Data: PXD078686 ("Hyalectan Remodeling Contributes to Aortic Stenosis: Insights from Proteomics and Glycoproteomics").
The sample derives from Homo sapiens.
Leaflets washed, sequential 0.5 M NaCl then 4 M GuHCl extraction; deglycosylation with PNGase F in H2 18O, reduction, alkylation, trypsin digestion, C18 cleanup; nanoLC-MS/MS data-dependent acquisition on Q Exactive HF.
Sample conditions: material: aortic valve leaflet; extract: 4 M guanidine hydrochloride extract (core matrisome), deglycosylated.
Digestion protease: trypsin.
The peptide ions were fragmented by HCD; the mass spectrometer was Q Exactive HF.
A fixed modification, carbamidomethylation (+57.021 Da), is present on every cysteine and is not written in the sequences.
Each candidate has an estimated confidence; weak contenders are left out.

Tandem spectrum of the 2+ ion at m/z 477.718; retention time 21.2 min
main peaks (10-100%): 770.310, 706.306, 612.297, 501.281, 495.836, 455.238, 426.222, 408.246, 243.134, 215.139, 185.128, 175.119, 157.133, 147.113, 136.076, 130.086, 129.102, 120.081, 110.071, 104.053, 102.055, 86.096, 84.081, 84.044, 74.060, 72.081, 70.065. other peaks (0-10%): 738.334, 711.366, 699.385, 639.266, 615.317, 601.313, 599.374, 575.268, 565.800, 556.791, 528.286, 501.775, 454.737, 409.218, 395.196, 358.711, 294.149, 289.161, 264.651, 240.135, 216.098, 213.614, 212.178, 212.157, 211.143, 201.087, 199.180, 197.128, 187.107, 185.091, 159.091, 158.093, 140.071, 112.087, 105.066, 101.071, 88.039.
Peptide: ALMDETM[+15.9949]K
Posterior probability: 99%
Competing matches: none
Molecular formula: C38H67N9O15S2
Theoretical neutral mass: 953.4198 Da
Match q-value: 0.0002
Source protein: Apolipoprotein E (APOE, P02649)
Measured neutral mass: 953.421 Da
Fragment ions:
* 74.060 = Imm-T
* 84.044 = Imm-E-H2O
* 84.081 = Imm-K-NH3
* 86.096 = Imm-L/I
* 88.039 = Imm-D
* 102.055 = Imm-E
* 104.053 = Imm-M
* 129.102 = y1-H2O
* 130.086 = y1-NH3
* 147.113 = y1
* 157.133 = a2
* 185.128 = b2
* 294.149 = y2
* 395.196 = y3
* 575.268 = y5-CH4SO
* 639.266 = y5
* 706.306 = y6-CH4SO
* 770.310 = y6